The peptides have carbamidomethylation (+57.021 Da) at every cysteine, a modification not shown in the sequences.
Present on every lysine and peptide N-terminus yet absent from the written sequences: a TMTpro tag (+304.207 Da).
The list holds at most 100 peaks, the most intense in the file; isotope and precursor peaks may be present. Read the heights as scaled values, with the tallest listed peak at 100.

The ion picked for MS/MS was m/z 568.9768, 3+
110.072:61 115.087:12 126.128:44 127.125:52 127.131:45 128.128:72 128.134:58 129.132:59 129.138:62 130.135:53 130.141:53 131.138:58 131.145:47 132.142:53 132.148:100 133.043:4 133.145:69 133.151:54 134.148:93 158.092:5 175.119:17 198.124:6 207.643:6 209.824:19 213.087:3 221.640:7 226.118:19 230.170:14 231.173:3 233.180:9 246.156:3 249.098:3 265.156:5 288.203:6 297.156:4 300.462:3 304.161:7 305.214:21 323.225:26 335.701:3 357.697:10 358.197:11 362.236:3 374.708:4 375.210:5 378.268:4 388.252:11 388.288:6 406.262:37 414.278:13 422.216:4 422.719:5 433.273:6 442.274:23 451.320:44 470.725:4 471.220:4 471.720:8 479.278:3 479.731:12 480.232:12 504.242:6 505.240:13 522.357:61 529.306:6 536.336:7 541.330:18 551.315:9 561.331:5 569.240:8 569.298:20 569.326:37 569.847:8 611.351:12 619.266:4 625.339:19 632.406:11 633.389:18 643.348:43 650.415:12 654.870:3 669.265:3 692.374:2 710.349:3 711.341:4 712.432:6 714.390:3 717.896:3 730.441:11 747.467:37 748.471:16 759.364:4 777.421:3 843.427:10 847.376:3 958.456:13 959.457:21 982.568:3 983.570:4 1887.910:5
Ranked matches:
  HSNAEDPQAK - confident
Precursor error: -0.1 ppm | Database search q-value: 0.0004 | Protein match: Small acidic protein (CUNH11orf58, A0A9F2RA53) | Location: 151-160 | Neutral mass: 1703.909 Da
Identified fragments: reporter ion at 132.148 | reporter ion at 134.148 | reporter ion at 128.128 | reporter ion at 133.145 | reporter ion at 129.138 | y2+ at 522.357 | imm(H) at 110.072 | reporter ion at 129.132 | reporter ion at 128.134 | reporter ion at 131.138 | reporter ion at 133.151 | reporter ion at 130.135 | reporter ion at 130.141 | reporter ion at 132.142 | reporter ion at 127.125 | reporter ion at 131.145 | reporter ion at 127.131 | reporter ion at 126.128 | y1+ at 451.320 | b3+ at 643.348 | y4+ at 747.467 | b1+ at 442.274 | whole tag at 305.214 | b3-H2O+ at 625.339 | PQ internal at 226.118 | y3-NH3+ at 633.389 | y4+ isotope at 748.471 | b6+ at 958.456 | a1+ at 414.278 | b6++ isotope at 480.232 | b6++ at 479.731 | y3+ at 650.415 | y3-H2O+ at 632.406 | y4-NH3+ at 730.441 | b5+ at 843.427 | b4++ at 357.697 | b1++ at 221.640 | b2+ at 529.306 | PQ-CO internal at 198.124 | b2++ at 265.156 | b5++ at 422.216 | b6-H2O++ at 470.725 | PQA internal at 297.156 | b6-NH3++ at 471.220 | DP internal at 213.087 | b4+ at 714.390

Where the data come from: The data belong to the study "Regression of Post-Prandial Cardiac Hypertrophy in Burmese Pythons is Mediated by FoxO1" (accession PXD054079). Organism: Python bivittatus. Enzyme used for proteolysis: trypsin. Instrument of acquisition: Q Exactive HF-X. Where isotope peaks gave a fragment's charge, it was converted to its singly charged m/z.